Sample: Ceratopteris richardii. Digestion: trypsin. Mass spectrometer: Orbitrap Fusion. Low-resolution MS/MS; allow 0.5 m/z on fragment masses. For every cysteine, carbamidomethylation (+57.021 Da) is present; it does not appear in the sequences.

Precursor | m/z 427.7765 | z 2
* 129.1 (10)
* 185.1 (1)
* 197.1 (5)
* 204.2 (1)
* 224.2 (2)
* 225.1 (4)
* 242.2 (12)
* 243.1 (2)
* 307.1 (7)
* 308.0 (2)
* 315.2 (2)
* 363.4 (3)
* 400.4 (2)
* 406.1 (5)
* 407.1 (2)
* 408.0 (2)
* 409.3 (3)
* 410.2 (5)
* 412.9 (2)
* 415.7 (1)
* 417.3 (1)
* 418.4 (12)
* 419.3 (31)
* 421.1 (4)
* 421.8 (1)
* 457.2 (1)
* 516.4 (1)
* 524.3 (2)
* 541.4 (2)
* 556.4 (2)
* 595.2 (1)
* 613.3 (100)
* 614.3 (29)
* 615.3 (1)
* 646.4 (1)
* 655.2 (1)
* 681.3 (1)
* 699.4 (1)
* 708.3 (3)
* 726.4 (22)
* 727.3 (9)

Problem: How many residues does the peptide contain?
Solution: The peptide has 9 residues.

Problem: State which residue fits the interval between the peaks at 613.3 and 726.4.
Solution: Subtraction gives 113.1, which matches the residue mass of leucine or isoleucine (L/I) (113.1).

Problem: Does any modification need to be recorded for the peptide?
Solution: Modifications to report: none.

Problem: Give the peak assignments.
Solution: y1-18 (129.1), b2-17 (225.1), b2 (242.2), y7^2 (307.1), b4 (410.2), y7 (613.3), y7 13C (614.3), b8 (708.3), y8 (726.4), y8 13C (727.3)

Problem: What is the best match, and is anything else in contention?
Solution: {"KLPAGALGK": "99%"}

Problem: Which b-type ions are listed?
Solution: b2, b4 and b8.

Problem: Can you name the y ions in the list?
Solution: y7 and y8.